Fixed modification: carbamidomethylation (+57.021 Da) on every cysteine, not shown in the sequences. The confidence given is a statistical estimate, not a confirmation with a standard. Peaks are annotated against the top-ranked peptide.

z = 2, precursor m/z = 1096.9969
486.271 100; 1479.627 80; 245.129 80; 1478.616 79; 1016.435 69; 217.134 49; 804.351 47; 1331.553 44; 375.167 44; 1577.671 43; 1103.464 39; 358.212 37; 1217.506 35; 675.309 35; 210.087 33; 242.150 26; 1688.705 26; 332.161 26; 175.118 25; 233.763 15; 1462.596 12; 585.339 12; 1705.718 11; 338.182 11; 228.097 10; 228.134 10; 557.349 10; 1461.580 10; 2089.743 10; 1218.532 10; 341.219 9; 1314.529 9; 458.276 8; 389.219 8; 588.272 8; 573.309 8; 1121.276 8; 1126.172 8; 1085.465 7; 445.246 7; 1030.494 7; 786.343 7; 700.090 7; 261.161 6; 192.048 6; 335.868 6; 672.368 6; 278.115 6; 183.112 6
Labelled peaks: y(1) (175.118) | b(2)-H2O (210.087) | PF-CO internal (217.134) | b(2) (228.097) | QV internal (228.134) | LQ internal (242.150) | PF internal (245.129) | FL internal (261.161) | y(2) (338.182) | LQV internal (341.219) | PFL internal (358.212) | b(3) (375.167) | FLQ internal (389.219) | PFLQ internal (486.271) | PFLQV internal (585.339) | y(4) (588.272) | y(5) (675.309) | y(6)-H2O (786.343) | y(6) (804.351) | y(8) (1016.435) | y(9) (1103.464) | y(10) (1217.506) | y(11)-NH3 (1314.529) | y(11) (1331.553) | y(12)-NH3 (1461.580) | y(12) (1478.616) | y(12) iso1 (1479.627) | y(13) (1577.671) | y(14)-NH3 (1688.705)
Likeliest peptide: [Carbamyl]-SPFLQVFNNSPDESSYYR
How sure: confident, 99%
Molecular formula: C98H137N25O33; Backbone bonds with an ion: 13 of 17; From protein: Protein transport protein Sec23B (SEC23B, Q15437); Position in protein: 589-606; Order taken from the database: S1-P2, L4-Q5, P11-D12, S15-Y16

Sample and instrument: Biological source: Homo sapiens. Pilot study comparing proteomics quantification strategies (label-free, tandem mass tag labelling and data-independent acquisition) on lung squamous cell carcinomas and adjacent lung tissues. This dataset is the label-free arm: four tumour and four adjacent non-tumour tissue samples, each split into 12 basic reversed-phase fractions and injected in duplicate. enzyme=trypsin. Fragmentation method: HCD.